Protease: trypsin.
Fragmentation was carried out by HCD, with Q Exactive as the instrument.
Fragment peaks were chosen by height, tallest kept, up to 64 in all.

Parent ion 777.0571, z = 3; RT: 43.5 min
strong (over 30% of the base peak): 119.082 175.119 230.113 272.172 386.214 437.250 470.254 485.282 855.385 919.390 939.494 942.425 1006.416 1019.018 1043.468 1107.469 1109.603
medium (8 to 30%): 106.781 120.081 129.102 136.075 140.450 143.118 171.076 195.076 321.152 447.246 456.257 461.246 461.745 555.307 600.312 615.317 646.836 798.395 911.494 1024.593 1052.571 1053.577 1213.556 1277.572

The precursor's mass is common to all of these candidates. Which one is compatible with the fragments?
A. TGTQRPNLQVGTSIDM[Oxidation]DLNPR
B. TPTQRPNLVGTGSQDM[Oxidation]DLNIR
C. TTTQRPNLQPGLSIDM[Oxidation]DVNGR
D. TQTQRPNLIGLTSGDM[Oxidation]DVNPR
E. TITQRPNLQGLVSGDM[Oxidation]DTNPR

D
Matching b and y ions: 3 for A, 1 for B, 1 for C, 16 for D and 8 for E.

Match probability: 99%
Fragment ions: 1006.416 [y9] | 175.119 [y1] | 272.172 [y2] | 942.425 [y9-64] | 939.494 [b8] | 230.113 [b2] | 1109.603 [b10] | 470.254 [b8^2] | 386.214 [y3] | 919.390 [y8] | 485.282 [y4] | 1043.468 [y10-64] | 1107.469 [y10] | 1024.593 [a9] | 555.307 [b10^2] | 1277.572 [y12] | 1053.577 [b9 M+1] | 1052.571 [b9] | 461.745 [b8-17^2] | 615.317 [b5] | 461.246 [b8-18^2] | 600.312 [y5]